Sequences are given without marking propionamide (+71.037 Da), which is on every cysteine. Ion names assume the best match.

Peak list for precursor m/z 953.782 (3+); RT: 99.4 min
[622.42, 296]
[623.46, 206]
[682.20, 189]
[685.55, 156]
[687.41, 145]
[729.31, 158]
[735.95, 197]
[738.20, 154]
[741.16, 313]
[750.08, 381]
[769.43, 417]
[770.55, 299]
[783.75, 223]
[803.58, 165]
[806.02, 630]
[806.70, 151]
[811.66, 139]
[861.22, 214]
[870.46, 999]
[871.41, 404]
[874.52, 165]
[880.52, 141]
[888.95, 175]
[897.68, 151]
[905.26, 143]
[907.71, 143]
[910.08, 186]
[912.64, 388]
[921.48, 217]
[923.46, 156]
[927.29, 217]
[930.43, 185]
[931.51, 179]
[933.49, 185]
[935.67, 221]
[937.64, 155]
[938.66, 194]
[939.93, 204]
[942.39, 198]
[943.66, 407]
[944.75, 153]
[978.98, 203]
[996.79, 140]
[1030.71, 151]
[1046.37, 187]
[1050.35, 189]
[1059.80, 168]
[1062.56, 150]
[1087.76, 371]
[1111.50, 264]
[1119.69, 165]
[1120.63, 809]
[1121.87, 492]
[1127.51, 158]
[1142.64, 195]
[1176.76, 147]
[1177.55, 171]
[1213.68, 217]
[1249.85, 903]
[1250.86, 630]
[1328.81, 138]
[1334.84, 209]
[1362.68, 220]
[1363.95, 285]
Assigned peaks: {"y4+": 622.42, "b7+": 687.41, "y5+": 769.43, "b16++": 806.02, "y6+": 870.46, "y6+ M+1": 871.41, "b21++": 1119.69, "y8+": 1120.63, "b22++": 1176.76, "b23++ or y9+": 1249.85, "y10+": 1362.68}
Sequences that fit:
1) ATAADQEKNPEGDGLLEYSTFNFWR	0.80
Precursor neutral mass: 2858.324 Da

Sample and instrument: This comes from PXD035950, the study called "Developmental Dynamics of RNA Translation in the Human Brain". The sample was sourced from Homo sapiens. Experimental condition: material: neurons. Digestion was done with trypsin. Peptides were fragmented with CID and the spectra were recorded on LTQ Orbitrap Velos. MS2 resolution: low (0.5 m/z tolerance).